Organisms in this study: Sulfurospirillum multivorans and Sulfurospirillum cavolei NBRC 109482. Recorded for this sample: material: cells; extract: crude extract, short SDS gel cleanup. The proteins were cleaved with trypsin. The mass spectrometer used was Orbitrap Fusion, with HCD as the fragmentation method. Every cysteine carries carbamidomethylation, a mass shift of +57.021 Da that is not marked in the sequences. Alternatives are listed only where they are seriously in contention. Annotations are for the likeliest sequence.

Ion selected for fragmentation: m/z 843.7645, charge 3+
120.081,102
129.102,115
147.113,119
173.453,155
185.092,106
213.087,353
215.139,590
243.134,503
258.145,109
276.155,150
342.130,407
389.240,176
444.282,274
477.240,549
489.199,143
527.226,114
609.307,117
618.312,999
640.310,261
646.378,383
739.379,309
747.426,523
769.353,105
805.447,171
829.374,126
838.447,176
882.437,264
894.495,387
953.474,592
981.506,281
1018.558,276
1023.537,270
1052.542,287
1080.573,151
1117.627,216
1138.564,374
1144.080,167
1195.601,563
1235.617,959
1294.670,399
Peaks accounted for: imm(F) (120.081); y1-H2O (129.102); y1 (147.113); internal-PD-CO (185.092); internal-PD (213.087); a2 (215.139); b2 (243.134); y2-H2O (258.145); y2 (276.155); internal-PDE (342.130); y3 (389.240); internal-PDEF (489.199); internal-PYEH (527.226); y11-H2O++ (609.307); y11++ (618.312); internal-PYEHL (640.310); y6 (646.378); internal-PYEHLV (739.379); y7 (747.426); b6 (769.353); b7 (882.437); y8 (894.495); b8 (981.506); y9 (1023.537); b9 (1080.573); y10 (1138.564); y20++ (1144.080); b10 (1195.601); y11 (1235.617); b11 (1294.670)
Peptide call: LEPYEHLVVDVPDEFTGTVIEK (prob. 0.99)
Modifications: none
Mass error: +1.2 ppm
Explained intensity: 77%
Bonds covered: 15 of 21
Species: Sulfurospirillum multivorans
Stretches of unproven order: L1-E2, P3-H6, G17-V19
Likely also present: LASEGLVNVFVDPSLK [z=2] - y4 (444.282); y7 (805.447); y9 (1018.558); y10 (1117.627)